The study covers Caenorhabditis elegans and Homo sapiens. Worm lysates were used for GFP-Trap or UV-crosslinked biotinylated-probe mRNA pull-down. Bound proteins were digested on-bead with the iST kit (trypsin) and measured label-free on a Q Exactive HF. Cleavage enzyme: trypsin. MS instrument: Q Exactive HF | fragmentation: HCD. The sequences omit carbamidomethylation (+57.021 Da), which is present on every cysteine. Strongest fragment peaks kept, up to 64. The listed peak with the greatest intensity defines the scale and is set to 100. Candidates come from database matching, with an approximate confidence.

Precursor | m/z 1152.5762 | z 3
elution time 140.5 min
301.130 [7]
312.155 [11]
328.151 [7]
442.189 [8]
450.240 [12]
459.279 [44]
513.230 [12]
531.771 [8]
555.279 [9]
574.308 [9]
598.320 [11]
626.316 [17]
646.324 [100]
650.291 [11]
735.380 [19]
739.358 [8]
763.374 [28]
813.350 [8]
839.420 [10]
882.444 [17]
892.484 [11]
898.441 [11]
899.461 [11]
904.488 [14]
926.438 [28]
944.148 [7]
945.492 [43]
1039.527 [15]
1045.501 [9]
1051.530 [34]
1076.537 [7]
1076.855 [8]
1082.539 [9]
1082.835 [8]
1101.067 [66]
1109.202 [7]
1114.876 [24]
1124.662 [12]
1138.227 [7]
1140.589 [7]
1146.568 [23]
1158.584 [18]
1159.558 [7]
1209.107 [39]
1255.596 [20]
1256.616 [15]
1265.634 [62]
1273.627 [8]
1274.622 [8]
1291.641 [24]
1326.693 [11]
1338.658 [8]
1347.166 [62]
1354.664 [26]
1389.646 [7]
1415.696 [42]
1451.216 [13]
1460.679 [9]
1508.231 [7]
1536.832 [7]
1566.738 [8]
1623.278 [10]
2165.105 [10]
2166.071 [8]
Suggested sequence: LPTENAHYLTDVPDVLTVADTQYPVEDQRR (secure, 99%)
Calculated mass: 3454.7005 Da; Share of listed intensity explained: 87%; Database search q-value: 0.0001; Organism: Caenorhabditis elegans; Observed mass: 3454.707 Da; Order not fixed by the main ion series: T3-E4, P13-D14, V15-L16, T17-V18, A19-D20, T21-Q22, P24-E26, Q28-R30
Assigned peaks: 646.324 -> y10++, 1101.067 -> y19++, 1347.166 -> y23++, 1265.634 -> y22++, 459.279 -> y3, 945.492 -> y16++, 1415.696 -> y24++, 1209.107 -> y21++, 1051.530 -> y18++, 926.438 -> b8, 763.374 -> b7, 1354.664 -> b12, 1114.876 -> y29+++, 1291.641 -> y10, 1146.568 -> prec-H2O+++, 1255.596 -> b11, 735.380 -> a7, 1158.584 -> y20++, 882.444 -> y7-NH3, 626.316 -> b6, 1039.527 -> b9, 1451.216 -> y25++, 450.240 -> y7++, 513.230 -> internal-PTENA, 650.291 -> internal-PTENAH, 598.320 -> a6, 899.461 -> y7, 312.155 -> internal-DVP, 898.441 -> a8, 2165.105 -> b20, 1623.278 -> y28++, 839.420 -> y14++, 574.308 -> y4, 555.279 -> b5, 1045.501 -> y8-NH3, 1460.679 -> y12-NH3, 1566.738 -> b14, 1338.658 -> y23-NH3++, 1274.622 -> y10-NH3, 531.771 -> y8++, 1273.627 -> y10-H2O, 739.358 -> y12++, 301.130 -> internal-HY, 328.151 -> internal-PTE, 1140.589 -> b10, 1508.231 -> y26++, 1389.646 -> y11-NH3